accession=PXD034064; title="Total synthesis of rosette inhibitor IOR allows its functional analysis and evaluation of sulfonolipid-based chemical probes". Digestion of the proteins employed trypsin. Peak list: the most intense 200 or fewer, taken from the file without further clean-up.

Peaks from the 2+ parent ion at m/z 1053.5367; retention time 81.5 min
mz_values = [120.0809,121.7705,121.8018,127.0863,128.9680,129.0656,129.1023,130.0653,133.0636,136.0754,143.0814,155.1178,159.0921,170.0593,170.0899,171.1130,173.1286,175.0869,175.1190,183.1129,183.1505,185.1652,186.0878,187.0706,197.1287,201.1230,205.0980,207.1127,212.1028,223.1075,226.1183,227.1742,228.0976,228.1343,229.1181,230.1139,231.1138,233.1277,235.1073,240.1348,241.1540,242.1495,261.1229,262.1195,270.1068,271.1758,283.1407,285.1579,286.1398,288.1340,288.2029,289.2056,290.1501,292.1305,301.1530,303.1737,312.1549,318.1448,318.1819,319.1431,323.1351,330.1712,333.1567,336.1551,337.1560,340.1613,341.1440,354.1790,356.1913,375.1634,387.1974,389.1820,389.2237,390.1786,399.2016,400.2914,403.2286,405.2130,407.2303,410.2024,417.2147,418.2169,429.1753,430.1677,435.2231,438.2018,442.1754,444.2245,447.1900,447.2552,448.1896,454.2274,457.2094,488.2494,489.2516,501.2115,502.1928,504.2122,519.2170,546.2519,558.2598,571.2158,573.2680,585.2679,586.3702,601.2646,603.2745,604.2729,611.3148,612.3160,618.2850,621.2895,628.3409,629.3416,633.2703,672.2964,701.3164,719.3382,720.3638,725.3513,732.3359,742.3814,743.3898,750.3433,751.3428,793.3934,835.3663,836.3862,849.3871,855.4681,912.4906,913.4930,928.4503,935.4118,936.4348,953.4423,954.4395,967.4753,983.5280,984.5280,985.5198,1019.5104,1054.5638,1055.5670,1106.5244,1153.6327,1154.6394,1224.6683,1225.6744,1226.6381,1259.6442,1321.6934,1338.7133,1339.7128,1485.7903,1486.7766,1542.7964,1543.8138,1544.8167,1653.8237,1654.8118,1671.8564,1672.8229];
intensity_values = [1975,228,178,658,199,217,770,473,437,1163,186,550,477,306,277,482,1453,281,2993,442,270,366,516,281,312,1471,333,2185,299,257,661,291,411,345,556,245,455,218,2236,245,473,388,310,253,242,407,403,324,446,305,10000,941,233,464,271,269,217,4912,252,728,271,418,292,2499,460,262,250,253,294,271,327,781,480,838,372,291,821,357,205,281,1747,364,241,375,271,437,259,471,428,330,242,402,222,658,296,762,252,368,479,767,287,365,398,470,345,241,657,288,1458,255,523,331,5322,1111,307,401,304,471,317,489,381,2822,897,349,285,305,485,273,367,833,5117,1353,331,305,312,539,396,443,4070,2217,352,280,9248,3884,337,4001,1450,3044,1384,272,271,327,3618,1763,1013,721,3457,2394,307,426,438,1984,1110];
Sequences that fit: {"SFTVEGFNAVAAGLNPQDLR": "99%"}
Modifications: none; Share of listed intensity explained: 66%; Backbone bonds with an ion: 16 of 19; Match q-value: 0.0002; Source protein: Heat shock protein 60 (PTSG_09311, F2UM96); Order not fixed by the main ion series: S1-F2, V10-A11, P16-Q17
What each peak is: y1 at 175.1190 | y2 at 288.2029 | y3 at 403.2286 | y5 at 628.3409 | y6 at 742.3814 | y7 at 855.4681 | y8 at 912.4906 | y9 at 983.5280 | y11 at 1153.6327 | y12 at 1224.6683 | y13 at 1338.7133 | y14 at 1485.7903 | y15 at 1542.7964 | y16 at 1671.8564 | b2 at 235.1073 | b3 at 336.1551 | b4 at 435.2231 | b6 at 621.2895 | b9 at 953.4423 | y2-NH3 at 271.1758 | y5-NH3 at 611.3148 | y6-NH3 at 725.3513 | y13-NH3 at 1321.6934 | y16-H2O at 1653.8237 | b3-H2O at 318.1448 | b4-H2O at 417.2147 | b5-H2O at 546.2519 | b6-H2O at 603.2745 | b7-H2O at 750.3433 | b11-NH3 at 1106.5244 | a2 at 207.1127 | a4 at 407.2303 | AG internal at 129.0656 | AA internal at 143.0814 | AV internal at 171.1130 | TV-CO internal at 173.1286 | TV-H2O internal at 183.1129 | NA internal at 186.0878 | EG internal at 187.0706 | TV internal at 201.1230 | GF internal at 205.0980 | NP internal at 212.1028 | PQ internal at 226.1183 | LN internal at 228.1343 | VE internal at 229.1181 | AVA internal at 242.1495 | FN internal at 262.1195 | NAV internal at 285.1579 | VEG internal at 286.1398 | FNA internal at 333.1567 | NPQ internal at 340.1613 | PQD internal at 341.1440 | NAVA internal at 356.1913 | GFNA internal at 390.1786 | PQDL internal at 454.2274 | F immonium at 120.0809 | y2 13C at 289.2056 | b3 13C at 337.1560 | b4-H2O 13C at 418.2169 | b6-H2O 13C at 604.2729 | y5-NH3 13C at 612.3160 | y5 13C at 629.3416 | y6 13C at 743.3898 | b7-H2O 13C at 751.3428 | y8 13C at 913.4930 | b9 13C at 954.4395 | y9 13C at 984.5280 | y11 13C at 1154.6394 | y12 13C at 1225.6744 | y13 13C at 1339.7128